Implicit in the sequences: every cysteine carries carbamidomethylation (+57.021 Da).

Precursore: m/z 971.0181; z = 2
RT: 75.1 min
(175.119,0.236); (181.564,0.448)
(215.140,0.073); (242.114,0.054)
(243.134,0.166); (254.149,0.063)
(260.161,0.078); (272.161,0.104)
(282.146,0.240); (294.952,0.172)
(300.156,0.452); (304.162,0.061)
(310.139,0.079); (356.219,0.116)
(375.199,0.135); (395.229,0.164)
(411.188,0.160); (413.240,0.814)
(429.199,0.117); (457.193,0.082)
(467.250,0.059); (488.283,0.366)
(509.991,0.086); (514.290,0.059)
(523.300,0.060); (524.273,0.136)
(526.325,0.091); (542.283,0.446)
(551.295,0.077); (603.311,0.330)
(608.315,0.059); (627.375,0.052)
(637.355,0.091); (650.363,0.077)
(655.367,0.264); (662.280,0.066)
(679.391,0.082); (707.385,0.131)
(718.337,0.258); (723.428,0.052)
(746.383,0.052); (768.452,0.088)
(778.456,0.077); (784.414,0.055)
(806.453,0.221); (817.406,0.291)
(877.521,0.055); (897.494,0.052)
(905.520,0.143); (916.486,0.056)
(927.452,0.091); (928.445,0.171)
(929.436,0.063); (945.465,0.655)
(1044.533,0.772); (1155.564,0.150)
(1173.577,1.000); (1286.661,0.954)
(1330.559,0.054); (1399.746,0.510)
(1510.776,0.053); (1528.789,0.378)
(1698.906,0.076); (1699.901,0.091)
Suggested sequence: LEK[+42.0106]ELLEVQVDDLAER
How sure: very strong, 99%
Modifications: acetylation on K3
Calculated mass: 1940.0102 Da
Precursor error: +5.9 ppm
Share of listed intensity explained: 80%
Cleavages seen: 14 of 15
Observed mass: 1940.022 Da
Order not fixed by the main ion series: L1-E2
Ions assigned:
175.119: y1
215.140: a2
243.134: b2
272.161: int EK[+42.0106]-CO
282.146: int EK[+42.0106]-H2O
300.156: int EK[+42.0106]
304.162: y2
356.219: int ELL
375.199: y3
395.229: b3-H2O
411.188: int EK[+42.0106]E-H2O
413.240: b3
429.199: int EK[+42.0106]E
488.283: y4
514.290: a4
524.273: b4-H2O
526.325: int K[+42.0106]ELL
542.283: b4
603.311: y5
627.375: a5
637.355: b5-H2O
655.367: b5
718.337: y6
768.452: b6
817.406: y7
897.494: b7
927.452: y8-H2O
928.445: y8-NH3
945.465: y8
1044.533: y9
1155.564: y10-H2O
1173.577: y10
1286.661: y11
1399.746: y12
1510.776: y13-H2O
1528.789: y13
1698.906: y14
1699.901: y14 M+1

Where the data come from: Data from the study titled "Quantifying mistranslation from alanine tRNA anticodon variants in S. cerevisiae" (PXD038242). In terms of species, the sample is from Saccharomyces cerevisiae. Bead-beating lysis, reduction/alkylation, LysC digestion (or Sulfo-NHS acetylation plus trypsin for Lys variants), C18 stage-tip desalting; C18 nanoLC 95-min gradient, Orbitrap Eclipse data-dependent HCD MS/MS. Recorded for this sample: material: cells; medium: medium lacking leucine and uracil. Protein cleavage by trypsin. The spectra come from Orbitrap Eclipse, and fragmentation was by HCD.